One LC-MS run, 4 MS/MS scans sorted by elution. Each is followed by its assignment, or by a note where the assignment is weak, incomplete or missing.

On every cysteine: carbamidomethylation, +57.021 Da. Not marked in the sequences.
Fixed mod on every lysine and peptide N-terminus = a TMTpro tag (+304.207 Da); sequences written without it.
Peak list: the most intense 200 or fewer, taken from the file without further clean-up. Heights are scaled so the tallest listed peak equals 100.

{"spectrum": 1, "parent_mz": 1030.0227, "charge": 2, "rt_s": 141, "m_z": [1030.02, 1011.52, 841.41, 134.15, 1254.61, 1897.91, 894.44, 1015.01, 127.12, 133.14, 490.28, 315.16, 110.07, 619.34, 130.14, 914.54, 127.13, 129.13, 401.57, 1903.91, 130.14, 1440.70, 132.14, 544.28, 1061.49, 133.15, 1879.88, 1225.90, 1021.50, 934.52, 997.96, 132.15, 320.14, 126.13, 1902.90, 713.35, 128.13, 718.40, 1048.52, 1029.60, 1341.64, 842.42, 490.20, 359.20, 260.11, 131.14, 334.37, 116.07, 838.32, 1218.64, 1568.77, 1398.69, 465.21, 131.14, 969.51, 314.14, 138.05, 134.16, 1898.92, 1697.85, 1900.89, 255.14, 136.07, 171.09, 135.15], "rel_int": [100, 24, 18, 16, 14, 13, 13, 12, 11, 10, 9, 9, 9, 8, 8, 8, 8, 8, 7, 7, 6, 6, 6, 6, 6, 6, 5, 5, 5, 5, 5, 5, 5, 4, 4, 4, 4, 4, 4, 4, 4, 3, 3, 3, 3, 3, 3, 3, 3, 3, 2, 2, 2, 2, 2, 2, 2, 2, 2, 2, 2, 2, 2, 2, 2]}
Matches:
1) GEQVSQN(deam)GLPAEQGSPR, 0.98
Order not shown by the fragments: G1-E2, Q6-N7, G8-L9, P10-E12, Q13-G14, S15-R17
Peak identities: [(126.13, "reporter"), (127.12, "reporter"), (127.13, "reporter"), (128.13, "reporter"), (129.13, "reporter"), (130.14, "reporter"), (130.14, "reporter"), (131.14, "reporter"), (131.14, "reporter"), (132.14, "reporter"), (132.15, "reporter"), (133.14, "reporter"), (133.15, "reporter"), (134.15, "reporter"), (134.16, "reporter"), (135.15, "reporter"), (255.14, "y(2)-NH3"), (315.16, "internal-QVS"), (359.20, "y(3)"), (544.28, "y(5)"), (619.34, "b(3)"), (718.40, "b(4)"), (841.41, "y(8)"), (842.42, "y(8) iso1"), (1011.52, "y(10)"), (1021.50, "prec-NH3^2"), (1030.02, "prec^2"), (1048.52, "b(7)"), (1218.64, "b(9)"), (1254.61, "y(12)"), (1341.64, "y(13)"), (1440.70, "y(14)"), (1568.77, "y(15)")]

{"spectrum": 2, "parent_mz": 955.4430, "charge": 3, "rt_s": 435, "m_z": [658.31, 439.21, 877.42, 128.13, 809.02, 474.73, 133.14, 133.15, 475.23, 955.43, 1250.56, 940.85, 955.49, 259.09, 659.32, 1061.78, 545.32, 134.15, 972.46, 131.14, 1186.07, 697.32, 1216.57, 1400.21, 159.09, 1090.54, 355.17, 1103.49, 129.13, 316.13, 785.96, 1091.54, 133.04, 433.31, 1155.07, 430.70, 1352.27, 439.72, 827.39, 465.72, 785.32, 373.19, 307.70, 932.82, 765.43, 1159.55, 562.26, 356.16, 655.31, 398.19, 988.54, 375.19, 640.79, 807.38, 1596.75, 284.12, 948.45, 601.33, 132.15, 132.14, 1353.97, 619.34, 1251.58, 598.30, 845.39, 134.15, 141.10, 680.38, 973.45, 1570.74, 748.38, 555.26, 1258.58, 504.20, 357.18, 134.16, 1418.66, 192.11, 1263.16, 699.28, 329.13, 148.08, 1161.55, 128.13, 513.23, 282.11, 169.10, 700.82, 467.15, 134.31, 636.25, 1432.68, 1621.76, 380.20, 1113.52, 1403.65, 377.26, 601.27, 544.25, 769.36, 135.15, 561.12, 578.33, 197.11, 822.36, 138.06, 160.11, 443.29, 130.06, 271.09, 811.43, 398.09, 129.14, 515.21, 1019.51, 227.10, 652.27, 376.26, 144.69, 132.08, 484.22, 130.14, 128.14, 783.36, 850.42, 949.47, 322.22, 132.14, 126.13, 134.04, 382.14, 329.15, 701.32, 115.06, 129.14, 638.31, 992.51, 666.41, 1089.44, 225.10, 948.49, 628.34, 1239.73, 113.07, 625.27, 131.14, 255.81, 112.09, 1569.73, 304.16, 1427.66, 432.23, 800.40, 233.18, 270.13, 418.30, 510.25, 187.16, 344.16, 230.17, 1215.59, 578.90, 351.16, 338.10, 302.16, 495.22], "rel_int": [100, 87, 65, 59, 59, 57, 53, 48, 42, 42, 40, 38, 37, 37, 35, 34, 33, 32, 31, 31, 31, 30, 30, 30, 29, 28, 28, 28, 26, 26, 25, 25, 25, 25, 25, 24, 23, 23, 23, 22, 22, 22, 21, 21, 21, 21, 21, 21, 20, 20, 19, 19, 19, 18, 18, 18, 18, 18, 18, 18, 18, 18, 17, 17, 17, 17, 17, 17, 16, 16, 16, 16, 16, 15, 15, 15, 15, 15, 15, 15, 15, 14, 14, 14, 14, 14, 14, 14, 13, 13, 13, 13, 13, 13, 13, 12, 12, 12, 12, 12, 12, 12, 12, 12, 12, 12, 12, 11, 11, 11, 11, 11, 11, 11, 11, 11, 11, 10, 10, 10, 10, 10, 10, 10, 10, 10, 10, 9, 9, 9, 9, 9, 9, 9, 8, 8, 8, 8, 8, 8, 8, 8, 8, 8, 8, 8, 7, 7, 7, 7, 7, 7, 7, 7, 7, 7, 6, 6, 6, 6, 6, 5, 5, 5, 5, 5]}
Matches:
1) AENEEAAACPAWERGAWPEGAER as its M+3 isotope, 0.90
Order not shown by the fragments: E2-N3, P10-A11, W12-R14, G15-W17, P18-E19, E22-R23
Peak identities: [(112.09, "imm R-NH3"), (126.13, "reporter"), (128.13, "reporter"), (128.13, "reporter"), (128.14, "reporter"), (129.13, "reporter"), (129.14, "reporter"), (129.14, "reporter"), (130.14, "reporter"), (131.14, "reporter"), (131.14, "reporter"), (132.14, "reporter"), (132.14, "reporter"), (132.15, "reporter"), (133.04, "imm C(cam)"), (133.14, "reporter"), (133.15, "reporter"), (134.15, "reporter"), (134.15, "reporter"), (134.16, "reporter"), (135.15, "reporter"), (159.09, "imm W"), (284.12, "internal-PEG"), (304.16, "y(2)"), (329.13, "internal-ACP"), (355.17, "internal-PAW"), (375.19, "y(3)"), (376.26, "b(1)"), (432.23, "y(4)"), (484.22, "internal-PAWE"), (515.21, "internal-CPAW"), (544.25, "y(5)-NH3"), (601.33, "b(3)-H2O"), (619.34, "b(3)"), (658.31, "y(6)"), (659.32, "y(6) iso1"), (748.38, "b(4)"), (877.42, "b(5)"), (948.45, "b(6)"), (972.46, "y(9)"), (1019.51, "b(7)"), (1090.54, "b(8)"), (1091.54, "b(8) iso1"), (1250.56, "b(9)"), (1418.66, "b(11)")]

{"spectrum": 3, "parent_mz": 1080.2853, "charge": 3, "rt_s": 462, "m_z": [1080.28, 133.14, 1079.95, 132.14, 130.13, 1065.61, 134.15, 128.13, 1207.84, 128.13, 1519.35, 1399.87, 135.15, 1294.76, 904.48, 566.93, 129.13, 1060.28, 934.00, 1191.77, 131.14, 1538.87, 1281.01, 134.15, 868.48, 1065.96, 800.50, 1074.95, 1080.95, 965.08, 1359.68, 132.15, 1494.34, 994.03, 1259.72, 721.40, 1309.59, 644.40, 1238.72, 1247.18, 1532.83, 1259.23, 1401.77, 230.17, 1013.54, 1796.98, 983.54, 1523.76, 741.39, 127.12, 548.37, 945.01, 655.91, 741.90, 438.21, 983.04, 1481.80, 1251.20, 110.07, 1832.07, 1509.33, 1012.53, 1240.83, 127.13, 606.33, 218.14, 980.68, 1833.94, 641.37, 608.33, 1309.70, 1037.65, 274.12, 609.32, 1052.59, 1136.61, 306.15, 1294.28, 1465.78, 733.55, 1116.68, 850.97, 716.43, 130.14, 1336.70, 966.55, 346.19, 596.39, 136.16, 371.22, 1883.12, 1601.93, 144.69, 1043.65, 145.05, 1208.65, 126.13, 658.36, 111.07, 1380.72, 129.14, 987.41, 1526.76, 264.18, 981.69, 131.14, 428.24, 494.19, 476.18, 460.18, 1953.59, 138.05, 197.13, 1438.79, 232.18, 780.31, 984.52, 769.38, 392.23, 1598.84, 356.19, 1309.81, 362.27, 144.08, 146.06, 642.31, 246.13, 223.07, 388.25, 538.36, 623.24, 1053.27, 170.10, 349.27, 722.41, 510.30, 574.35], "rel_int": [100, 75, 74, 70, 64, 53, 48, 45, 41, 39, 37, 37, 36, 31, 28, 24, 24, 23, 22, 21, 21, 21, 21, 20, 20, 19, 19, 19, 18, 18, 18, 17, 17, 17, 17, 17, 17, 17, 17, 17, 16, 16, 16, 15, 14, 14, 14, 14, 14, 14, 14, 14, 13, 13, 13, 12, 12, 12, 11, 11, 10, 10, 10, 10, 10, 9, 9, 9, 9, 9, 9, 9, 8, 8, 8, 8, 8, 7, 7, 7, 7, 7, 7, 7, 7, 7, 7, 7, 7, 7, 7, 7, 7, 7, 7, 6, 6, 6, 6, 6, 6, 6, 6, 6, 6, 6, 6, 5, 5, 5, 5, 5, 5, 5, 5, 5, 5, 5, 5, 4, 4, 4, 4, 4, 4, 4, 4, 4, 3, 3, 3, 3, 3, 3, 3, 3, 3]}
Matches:
1) TSDIFGSPVTATSRLAHPN(deam)KPK as its M+1 isotope, 0.55
2) TSDIFGSPVTATSRLAHPNKPK as its M+2 isotope, 0.35
A deamidated peptide is hard to tell from a heavier isotope of the unmodified one.
Peak identities (first sequence): [(110.07, "imm H"), (126.13, "reporter"), (127.12, "reporter"), (127.13, "reporter"), (128.13, "reporter"), (128.13, "reporter"), (129.13, "reporter"), (129.14, "reporter"), (130.13, "reporter"), (130.14, "reporter"), (131.14, "reporter"), (131.14, "reporter"), (132.14, "reporter"), (132.15, "reporter"), (133.14, "reporter"), (134.15, "reporter"), (134.15, "reporter"), (135.15, "reporter"), (548.37, "y(2)"), (608.33, "b(3)"), (721.40, "b(4)"), (722.41, "b(4) iso1"), (868.48, "b(5)"), (965.08, "y(12)^2"), (980.68, "y(3)"), (981.69, "y(3) iso1"), (1012.53, "b(7)"), (1013.54, "b(7) iso1"), (1079.95, "prec^3"), (1080.28, "prec^3 iso1"), (1208.65, "b(9)"), (1259.23, "y(18)^2"), (1309.70, "b(10)"), (1380.72, "b(11)"), (1481.80, "b(12)")]

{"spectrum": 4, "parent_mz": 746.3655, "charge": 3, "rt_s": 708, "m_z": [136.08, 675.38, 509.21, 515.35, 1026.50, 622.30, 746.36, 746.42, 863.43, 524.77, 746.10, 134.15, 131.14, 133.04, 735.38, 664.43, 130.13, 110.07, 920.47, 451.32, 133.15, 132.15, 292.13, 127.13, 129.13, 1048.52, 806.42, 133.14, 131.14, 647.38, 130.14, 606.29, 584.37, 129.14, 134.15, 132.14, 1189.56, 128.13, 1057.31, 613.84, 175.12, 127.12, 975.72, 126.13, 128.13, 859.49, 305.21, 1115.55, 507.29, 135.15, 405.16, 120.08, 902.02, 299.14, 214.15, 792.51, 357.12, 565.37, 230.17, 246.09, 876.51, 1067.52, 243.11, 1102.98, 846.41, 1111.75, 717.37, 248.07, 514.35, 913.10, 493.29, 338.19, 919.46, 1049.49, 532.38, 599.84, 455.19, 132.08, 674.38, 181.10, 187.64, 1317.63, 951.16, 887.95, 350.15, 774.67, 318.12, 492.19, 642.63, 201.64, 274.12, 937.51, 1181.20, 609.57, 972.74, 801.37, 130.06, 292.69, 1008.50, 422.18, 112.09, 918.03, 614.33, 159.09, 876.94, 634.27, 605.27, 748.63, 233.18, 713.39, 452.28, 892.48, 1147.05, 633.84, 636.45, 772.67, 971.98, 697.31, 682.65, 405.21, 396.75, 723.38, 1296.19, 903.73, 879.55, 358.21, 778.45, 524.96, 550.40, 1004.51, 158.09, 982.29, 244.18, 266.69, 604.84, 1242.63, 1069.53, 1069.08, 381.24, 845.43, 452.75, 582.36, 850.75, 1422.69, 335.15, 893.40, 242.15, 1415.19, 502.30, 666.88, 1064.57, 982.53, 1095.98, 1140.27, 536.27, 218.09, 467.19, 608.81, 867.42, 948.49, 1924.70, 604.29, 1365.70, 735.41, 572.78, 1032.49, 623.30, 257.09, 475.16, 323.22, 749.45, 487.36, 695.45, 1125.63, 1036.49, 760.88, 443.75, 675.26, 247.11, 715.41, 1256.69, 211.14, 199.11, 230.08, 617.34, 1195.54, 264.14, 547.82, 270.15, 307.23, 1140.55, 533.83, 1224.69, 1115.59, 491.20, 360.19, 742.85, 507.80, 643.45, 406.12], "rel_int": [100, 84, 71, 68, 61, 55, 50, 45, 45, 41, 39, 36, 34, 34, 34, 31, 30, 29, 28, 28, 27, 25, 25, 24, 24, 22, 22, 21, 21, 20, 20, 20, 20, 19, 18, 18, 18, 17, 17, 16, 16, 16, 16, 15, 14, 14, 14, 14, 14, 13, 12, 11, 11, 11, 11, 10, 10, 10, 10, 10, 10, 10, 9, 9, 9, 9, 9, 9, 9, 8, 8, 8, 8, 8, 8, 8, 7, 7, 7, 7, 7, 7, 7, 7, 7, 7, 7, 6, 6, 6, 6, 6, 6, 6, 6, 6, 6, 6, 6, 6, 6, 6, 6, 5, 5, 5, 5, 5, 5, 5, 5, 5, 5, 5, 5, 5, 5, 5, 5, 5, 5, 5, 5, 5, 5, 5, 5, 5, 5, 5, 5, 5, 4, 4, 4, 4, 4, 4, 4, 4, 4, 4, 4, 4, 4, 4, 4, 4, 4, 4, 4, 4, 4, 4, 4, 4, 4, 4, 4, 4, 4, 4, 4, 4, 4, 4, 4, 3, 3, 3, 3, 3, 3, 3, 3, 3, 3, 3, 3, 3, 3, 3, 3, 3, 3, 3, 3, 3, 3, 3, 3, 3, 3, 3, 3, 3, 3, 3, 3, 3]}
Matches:
1) PLCMNQYYQILSSCR, 0.99
Order not shown by the fragments: P1-L2
Peak identities: [(112.09, "imm R-NH3"), (126.13, "reporter"), (127.12, "reporter"), (127.13, "reporter"), (128.13, "reporter"), (128.13, "reporter"), (129.13, "reporter"), (129.14, "reporter"), (130.13, "reporter"), (130.14, "reporter"), (131.14, "reporter"), (131.14, "reporter"), (132.14, "reporter"), (132.15, "reporter"), (133.04, "imm C(cam)"), (133.14, "reporter"), (133.15, "reporter"), (134.15, "reporter"), (134.15, "reporter"), (135.15, "reporter"), (136.08, "imm Y"), (158.09, "y(1)-NH3"), (175.12, "y(1)"), (214.15, "internal-QI-CO"), (218.09, "internal-MN-CO"), (242.15, "internal-QI"), (243.11, "internal-NQ"), (246.09, "internal-MN"), (248.07, "internal-SC"), (292.13, "internal-QY"), (305.21, "whole tag"), (318.12, "y(2)-NH3"), (335.15, "y(2)"), (405.16, "y(3)-NH3"), (405.21, "internal-YQI"), (406.12, "internal-CMN"), (422.18, "y(3)"), (455.19, "internal-QYY"), (487.36, "a(2)"), (491.20, "y(4)-H2O"), (492.19, "y(4)-NH3"), (509.21, "y(4)"), (515.35, "b(2)"), (604.29, "y(5)-H2O"), (605.27, "y(5)-NH3"), (622.30, "y(5)"), (623.30, "y(5) iso1"), (647.38, "a(3)"), (675.38, "b(3)"), (717.37, "y(6)-H2O"), (735.38, "y(6)"), (746.36, "prec^3"), (806.42, "b(4)"), (845.43, "y(7)-H2O"), (846.41, "y(7)-NH3"), (863.43, "y(7)"), (920.47, "b(5)"), (1026.50, "y(8)"), (1048.52, "b(6)"), (1189.56, "y(9)"), (1317.63, "y(10)")]

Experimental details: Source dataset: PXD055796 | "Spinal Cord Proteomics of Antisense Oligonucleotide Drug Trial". Biological source: Homo sapiens. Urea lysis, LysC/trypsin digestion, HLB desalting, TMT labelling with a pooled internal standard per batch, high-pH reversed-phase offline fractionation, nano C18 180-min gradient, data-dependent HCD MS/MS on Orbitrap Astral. Sample details: run type: fraction series; material: spinal cord tissue; extract: high-pH reversed-phase peptide fraction; fraction: 25. Peptides were produced with trypsin as the protease. Acquired on Orbitrap Astral with HCD.